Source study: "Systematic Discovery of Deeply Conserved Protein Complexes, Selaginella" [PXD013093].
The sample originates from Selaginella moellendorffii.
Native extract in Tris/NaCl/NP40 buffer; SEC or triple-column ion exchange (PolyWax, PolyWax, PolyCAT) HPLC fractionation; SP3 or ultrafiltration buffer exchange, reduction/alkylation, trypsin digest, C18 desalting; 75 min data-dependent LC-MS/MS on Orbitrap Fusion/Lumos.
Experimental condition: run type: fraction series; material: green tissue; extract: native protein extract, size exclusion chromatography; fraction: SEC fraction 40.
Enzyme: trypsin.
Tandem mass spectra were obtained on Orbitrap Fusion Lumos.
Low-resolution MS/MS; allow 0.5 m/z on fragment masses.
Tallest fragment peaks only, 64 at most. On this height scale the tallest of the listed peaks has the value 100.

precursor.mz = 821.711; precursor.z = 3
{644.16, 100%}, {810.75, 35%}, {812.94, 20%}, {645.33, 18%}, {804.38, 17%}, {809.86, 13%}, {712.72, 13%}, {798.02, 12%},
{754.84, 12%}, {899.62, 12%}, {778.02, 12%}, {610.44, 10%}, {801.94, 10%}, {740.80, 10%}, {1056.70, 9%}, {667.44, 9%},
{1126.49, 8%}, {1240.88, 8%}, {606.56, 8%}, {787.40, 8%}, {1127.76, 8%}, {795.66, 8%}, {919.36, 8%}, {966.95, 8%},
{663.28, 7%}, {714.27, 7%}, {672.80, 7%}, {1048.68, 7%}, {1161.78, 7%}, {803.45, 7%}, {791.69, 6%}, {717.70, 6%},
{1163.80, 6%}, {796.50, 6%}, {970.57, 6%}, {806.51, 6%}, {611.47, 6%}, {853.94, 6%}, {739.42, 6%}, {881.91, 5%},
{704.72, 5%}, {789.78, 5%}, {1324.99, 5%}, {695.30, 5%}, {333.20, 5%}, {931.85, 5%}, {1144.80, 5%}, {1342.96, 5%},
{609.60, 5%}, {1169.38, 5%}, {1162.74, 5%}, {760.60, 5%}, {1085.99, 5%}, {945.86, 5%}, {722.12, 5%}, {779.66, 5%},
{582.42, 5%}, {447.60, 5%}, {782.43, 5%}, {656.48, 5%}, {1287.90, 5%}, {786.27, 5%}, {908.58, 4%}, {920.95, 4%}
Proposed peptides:
#1 QAEM[+15.9949]VTDEGAIYVTSNAGYNWK	good, 90%
Modified residues: oxidation on M4
Elemental formula: C107H159N27O38S
Share of listed intensity explained: 7%
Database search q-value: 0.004
Peak assignments:
{644.16, 100%} [?], {810.75, 35%} [?], {812.94, 20%} [?], {645.33, 18%} [?], {804.38, 17%} [?], {809.86, 13%} [?], {712.72, 13%} [b13++], {798.02, 12%} [?],
{754.84, 12%} [?], {899.62, 12%} [?], {778.02, 12%} [?], {610.44, 10%} [y4], {801.94, 10%} [?], {740.80, 10%} [?], {1056.70, 9%} [?], {667.44, 9%} [y5],
{1126.49, 8%} [?], {1240.88, 8%} [?], {606.56, 8%} [?], {787.40, 8%} [?], {1127.76, 8%} [?], {795.66, 8%} [?], {919.36, 8%} [?], {966.95, 8%} [?],
{663.28, 7%} [?], {714.27, 7%} [?], {672.80, 7%} [?], {1048.68, 7%} [?], {1161.78, 7%} [?], {803.45, 7%} [?], {791.69, 6%} [?], {717.70, 6%} [?],
{1163.80, 6%} [?], {796.50, 6%} [?], {970.57, 6%} [?], {806.51, 6%} [b15++], {611.47, 6%} [?], {853.94, 6%} [?], {739.42, 6%} [?], {881.91, 5%} [?],
{704.72, 5%} [?], {789.78, 5%} [?], {1324.99, 5%} [?], {695.30, 5%} [?], {333.20, 5%} [y2], {931.85, 5%} [?], {1144.80, 5%} [?], {1342.96, 5%} [?],
{609.60, 5%} [?], {1169.38, 5%} [?], {1162.74, 5%} [?], {760.60, 5%} [?], {1085.99, 5%} [?], {945.86, 5%} [?], {722.12, 5%} [?], {779.66, 5%} [?],
{582.42, 5%} [?], {447.60, 5%} [?], {782.43, 5%} [?], {656.48, 5%} [?], {1287.90, 5%} [?], {786.27, 5%} [?], {908.58, 4%} [?], {920.95, 4%} [?]